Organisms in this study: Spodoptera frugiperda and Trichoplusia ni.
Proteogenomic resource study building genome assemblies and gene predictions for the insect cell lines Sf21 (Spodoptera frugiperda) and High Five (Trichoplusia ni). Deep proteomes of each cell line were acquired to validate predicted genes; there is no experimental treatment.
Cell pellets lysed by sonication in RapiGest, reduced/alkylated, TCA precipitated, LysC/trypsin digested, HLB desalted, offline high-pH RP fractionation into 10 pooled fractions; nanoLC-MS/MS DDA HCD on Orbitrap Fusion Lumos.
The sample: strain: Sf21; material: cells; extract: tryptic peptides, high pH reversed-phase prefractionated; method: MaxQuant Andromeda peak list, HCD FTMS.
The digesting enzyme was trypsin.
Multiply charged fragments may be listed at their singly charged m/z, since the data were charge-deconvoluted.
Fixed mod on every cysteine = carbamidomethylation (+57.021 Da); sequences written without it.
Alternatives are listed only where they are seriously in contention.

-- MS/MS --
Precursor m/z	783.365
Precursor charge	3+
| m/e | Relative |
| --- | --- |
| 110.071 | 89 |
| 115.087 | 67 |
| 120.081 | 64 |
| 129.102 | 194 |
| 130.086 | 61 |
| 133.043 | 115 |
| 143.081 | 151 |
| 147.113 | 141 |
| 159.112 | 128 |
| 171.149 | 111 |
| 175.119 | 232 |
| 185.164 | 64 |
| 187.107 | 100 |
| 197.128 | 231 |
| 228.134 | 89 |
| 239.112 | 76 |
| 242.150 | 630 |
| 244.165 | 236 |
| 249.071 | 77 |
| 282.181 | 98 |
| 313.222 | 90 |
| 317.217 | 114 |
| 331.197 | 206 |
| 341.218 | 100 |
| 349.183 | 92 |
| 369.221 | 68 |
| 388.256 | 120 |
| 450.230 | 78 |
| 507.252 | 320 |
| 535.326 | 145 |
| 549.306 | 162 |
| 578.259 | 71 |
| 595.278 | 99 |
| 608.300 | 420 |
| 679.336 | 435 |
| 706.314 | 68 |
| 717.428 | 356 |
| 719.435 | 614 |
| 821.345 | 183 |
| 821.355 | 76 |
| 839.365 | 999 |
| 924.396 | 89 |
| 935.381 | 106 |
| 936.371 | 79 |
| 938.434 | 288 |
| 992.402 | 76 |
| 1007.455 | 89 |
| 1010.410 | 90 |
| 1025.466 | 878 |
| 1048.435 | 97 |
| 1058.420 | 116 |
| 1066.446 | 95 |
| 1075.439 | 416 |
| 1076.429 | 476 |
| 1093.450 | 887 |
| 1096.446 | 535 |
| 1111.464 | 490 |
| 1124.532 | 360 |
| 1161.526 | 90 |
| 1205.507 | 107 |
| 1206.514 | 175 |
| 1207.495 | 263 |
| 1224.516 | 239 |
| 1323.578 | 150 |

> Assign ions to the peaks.
175.119 [y1 +R]; 349.183 [y3 +SS]; 450.230 [y4 +T]; 507.252 [y5 +G]; 608.300 [y6 +T]; 679.336 [y7 +A]; 839.365 [y8 +C]; 938.434 [y9 +V]; 1025.466 [y10 +S]; 1124.532 [y11 +V]; 595.278 [b5]; 1010.410 [b9]; 1111.464 [b10 +T]; 821.355 [y8-H2O]; 1007.455 [y10-H2O]; 578.259 [b5-NH3]; 706.314 [b6-NH3]; 821.345 [b7-NH3]; 935.381 [b8-H2O]; 936.371 [b8-NH3]; 992.402 [b9-H2O]; 1093.450 [b10-H2O]; 159.112 [int VS-CO]; 187.107 [int VS]; 110.071 [imm. H]; 133.043 [imm. C(cam)]

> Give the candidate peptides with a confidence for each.
QTVHEQDDGTIVSVCATGTSSR
Estimated confidence: 0.99

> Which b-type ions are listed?
b5, b9 and b10.

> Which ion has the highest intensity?
That's y8 at m/z 839.365, in other words the last 8 residues (CATGTSSR), charge 1+.